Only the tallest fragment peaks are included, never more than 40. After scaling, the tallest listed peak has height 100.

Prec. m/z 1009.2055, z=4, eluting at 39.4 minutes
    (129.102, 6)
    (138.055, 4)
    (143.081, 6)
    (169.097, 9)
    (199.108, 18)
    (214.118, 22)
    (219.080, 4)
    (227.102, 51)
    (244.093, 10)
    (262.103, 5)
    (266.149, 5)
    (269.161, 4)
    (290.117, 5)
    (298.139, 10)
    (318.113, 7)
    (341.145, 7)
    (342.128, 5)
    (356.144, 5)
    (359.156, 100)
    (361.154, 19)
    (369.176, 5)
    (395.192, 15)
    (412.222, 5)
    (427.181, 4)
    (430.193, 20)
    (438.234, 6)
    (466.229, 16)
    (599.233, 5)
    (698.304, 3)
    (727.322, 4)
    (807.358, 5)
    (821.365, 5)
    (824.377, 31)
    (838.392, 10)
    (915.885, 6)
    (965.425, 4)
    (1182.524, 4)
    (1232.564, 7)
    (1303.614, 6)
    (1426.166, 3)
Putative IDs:
* AAAM[Oxidation]PTEESEAKPAEEGDVVGASEPDAKAPEEPPAEAPEN (0.90)
Modifications: oxidation on M4; Elemental formula: C168H261N43O70S; Theoretical neutral mass: 4032.7906 Da; Precursor error: +0.6 ppm; Bonds covered: 10 of 39; Organism: Mycobacterium tuberculosis; Stretches of unproven order: P5-D18, V20-E32, P34-E36, E39-N40
Ion assignments: 143.08: b2, 169.10: PA internal, 199.11: PT internal, 214.12: b3, 219.08: AM[Oxidation] internal, 227.10: EP internal, 244.09: y2-H2O, 262.10: y2, 266.15: PPA internal, 290.12: AAM[Oxidation] internal, 298.14: PAE internal, 341.15: y3-H2O, 342.13: y3-NH3, 356.14: PEE internal, 359.16: y3, 361.15: b4, 369.18: PAEA internal, 395.19: EPPA internal, 412.22: PDAK internal, 427.18: PAEE internal, 430.19: y4, 466.23: PPAEA internal, 599.23: PAEEGD internal, 727.32: y7, 807.36: y8-NH3, 824.38: y8, 915.89: b18(2+), 965.43: b19(2+)

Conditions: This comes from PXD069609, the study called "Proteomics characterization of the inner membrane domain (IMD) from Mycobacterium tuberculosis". The sample was prepared from Mycobacterium tuberculosis TBR27. Experimental condition: material: inner membrane domain fraction; medium: Middlebrook 7H9 with OADC. The sample was digested using trypsin. The instrument in this experiment was Q Exactive.